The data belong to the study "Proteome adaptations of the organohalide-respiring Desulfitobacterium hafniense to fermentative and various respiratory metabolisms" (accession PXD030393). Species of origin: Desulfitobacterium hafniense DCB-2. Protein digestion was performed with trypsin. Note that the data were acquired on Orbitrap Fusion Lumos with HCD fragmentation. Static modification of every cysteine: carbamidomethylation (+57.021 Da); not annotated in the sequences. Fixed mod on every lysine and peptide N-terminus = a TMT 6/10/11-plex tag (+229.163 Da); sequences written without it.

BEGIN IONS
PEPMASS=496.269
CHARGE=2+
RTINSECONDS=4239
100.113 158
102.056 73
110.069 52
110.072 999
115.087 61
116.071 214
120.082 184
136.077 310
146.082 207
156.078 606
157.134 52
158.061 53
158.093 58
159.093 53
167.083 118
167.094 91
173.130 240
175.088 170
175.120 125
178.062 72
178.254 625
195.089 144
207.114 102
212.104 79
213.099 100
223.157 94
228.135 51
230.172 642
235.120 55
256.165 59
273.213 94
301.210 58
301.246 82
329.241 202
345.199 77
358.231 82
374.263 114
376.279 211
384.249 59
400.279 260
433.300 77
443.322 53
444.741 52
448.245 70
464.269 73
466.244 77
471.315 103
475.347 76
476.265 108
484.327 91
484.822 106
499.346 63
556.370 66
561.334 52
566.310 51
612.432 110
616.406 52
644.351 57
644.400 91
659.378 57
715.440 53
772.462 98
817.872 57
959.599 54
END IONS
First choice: AM[Oxidation]IFAGH 0.50 / anything else 0.50
Precursor neutral mass: 990.523 Da
Peaks accounted for: 156.078 is y1 +H; 213.099 is y2 +G; 301.210 is b1 +A; 448.245 is b2 +M[Oxidation]; 561.334 is b3 +I; 195.089 is y2-H2O; 384.249 is b2-CH4SO; 644.400 is b4-CH4SO; 715.440 is b5-CH4SO; 772.462 is b6-CH4SO; 273.213 is a1; 464.269 is precursor-CH4SO++; 110.072 is imm. H; 120.082 is imm. F; 230.172 is cleaved tag